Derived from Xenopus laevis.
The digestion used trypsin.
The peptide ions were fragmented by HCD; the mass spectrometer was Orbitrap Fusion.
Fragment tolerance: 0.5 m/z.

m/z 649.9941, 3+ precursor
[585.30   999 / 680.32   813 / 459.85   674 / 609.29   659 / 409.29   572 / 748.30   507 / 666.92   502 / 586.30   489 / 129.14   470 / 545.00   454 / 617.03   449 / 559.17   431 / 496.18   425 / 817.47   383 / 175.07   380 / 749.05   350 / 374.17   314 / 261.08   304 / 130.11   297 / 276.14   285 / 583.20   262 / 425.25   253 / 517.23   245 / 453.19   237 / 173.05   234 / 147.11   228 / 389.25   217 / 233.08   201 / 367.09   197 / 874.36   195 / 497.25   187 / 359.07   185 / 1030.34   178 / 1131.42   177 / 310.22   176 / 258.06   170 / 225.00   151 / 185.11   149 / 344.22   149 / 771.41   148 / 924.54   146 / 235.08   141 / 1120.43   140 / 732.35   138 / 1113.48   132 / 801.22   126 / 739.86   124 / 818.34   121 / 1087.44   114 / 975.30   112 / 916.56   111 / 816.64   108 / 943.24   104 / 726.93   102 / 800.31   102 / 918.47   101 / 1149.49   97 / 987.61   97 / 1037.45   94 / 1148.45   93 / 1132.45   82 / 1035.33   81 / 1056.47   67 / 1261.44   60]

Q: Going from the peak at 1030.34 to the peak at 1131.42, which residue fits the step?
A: The gap amounts to 101.08; the matching residue is threonine (T) at residue mass 101.05.

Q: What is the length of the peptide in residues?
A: Length: 17 residues.

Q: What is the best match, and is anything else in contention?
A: VTDHYALDDTHALHLAR
Assignment confidence: very high, 99%

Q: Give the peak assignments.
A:
175.07 y1
359.07 y3
496.18 y4
609.29 y5
680.32 y6
817.47 y7
409.29 y7++
918.47 y8
459.85 y8++
517.23 y9++
1148.45 y10
1261.44 y11
666.92 y12++
748.30 y13++
545.00 y14+++
874.36 y15++
617.03 y16+++
453.19 b4
344.22 b6++
800.31 b7
1030.34 b9
1131.42 b10
726.93 b13++
173.05 a2
497.25 y4 isotope
818.34 y7 isotope
1132.45 b10 isotope

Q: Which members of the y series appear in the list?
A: y1, y3, y4, y5, y6, y7, y8, y9, y10, y11, y12, y13, y14, y15 and y16.

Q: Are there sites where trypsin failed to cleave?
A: Missed cleavages: none.